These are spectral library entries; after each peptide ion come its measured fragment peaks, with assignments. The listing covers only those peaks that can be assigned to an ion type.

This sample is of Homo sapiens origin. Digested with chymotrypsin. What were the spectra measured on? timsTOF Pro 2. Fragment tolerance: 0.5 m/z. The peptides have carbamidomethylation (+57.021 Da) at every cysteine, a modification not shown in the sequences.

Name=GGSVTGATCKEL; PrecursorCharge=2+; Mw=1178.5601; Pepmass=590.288
Product m/z        Int.  Annotation
-----------------------------------
     879.42         100          y8
     778.39          97          y7
     880.43          44  y8 isotope
     650.33          31          y5
     779.39          27  y7 isotope
     721.37          23          y6
     581.31          21 parent-18^2
     402.23          20          b5
     549.29          18          y4
     861.42          18       y8-18
     384.22          16       b5-18
     283.17          13       b4-18
     978.49          13          y9
     389.27          13          y3
    1048.46          11         b11
     760.37          11       y7-18
     273.19          10          a4
     722.37           9  y6 isotope
     512.27           8       b7-18
     550.29           7  y4 isotope
     651.34           7  y5 isotope
     374.23           6          a5
     301.18           6          b4
     613.32           5       b8-18
     531.28           5       y4-18
     441.24           5       b6-18
     919.43           5         b10
     530.28           5          b7
     489.78           4        y9^2
     631.32           4          b8
    1049.48           4 b11 isotope
     979.49           4  y9 isotope
How sure: firm

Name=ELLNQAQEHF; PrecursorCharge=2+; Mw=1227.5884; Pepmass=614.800
Product m/z        Int.  Annotation
-----------------------------------
     873.39         100          y7
     631.30          75          y5
     986.46          55          y8
     632.31          33  y5 isotope
     874.39          33  y7 isotope
     759.35          26          y6
     560.27          25          y4
     742.33          21       y6-17
     580.33          18       b5-18
     432.22          18          y3
     856.36          18       y7-17
     303.18          16          y2
     470.29          13          b4
     987.47          12  y8 isotope
     225.16          11       b2-18
     760.35           9  y6 isotope
     550.31           9        y9^2
     338.24           9       b3-18
     215.17           8          a2
     741.34           8       y6-18
     598.34           7          b5
     969.43           6       y8-17
     855.37           6       y7-18
     543.24           6       y4-17
     452.28           6       b4-18
     561.28           6  y4 isotope
     437.22           5        y7^2
     857.36           5 y7-17 isotope
     970.43           5 y8-17 isotope
     442.23           5          a4
     356.25           5          b3
How sure: firm

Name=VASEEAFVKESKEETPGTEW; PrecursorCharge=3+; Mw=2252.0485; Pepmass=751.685
Product m/z        Int.  Annotation
-----------------------------------
    1025.48         100       b19^2
    1042.47          69       y18^2
     589.29          46          y5
     832.91          28       b15^2
     960.46          28       b18^2
    1077.99          27       y19^2
     833.41          24          b8
     746.04          22 parent-18^3
     316.16          18       y2-18
     590.29          14  y5 isotope
     951.46          12    b18-18^2
     782.39           9       b14^2
     909.92           7       b17^2
     998.96           6       y17^2
How sure: firm

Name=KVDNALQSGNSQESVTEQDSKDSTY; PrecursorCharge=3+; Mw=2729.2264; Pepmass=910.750
Product m/z        Int.  Annotation
-----------------------------------
     905.08         100 parent-18^3
    1224.53          57       b23^2
     779.39          46       b15^2
     943.40          46          y8
    1072.42          38          y9
     769.43          36          b7
    1123.52          36       b21^2
    1275.56          31       b24^2
     839.40          27       b8-17
    1059.98          26       b20^2
     817.06          26       b23^3
     788.05          25       b22^3
     700.33          24          y6
     958.95          24       b18^2
     981.41          24       y18^2
    1173.47          23         y10
     621.84          22       b12^2
    1359.55          22         y12
    1174.48          21 y10 isotope
     856.46          21          b8
     686.35          20       b13^2
     641.39          20          b6
    1016.45          20       b19^2
     283.16          18          y2
     820.91          18    b16-18^2
How sure: firm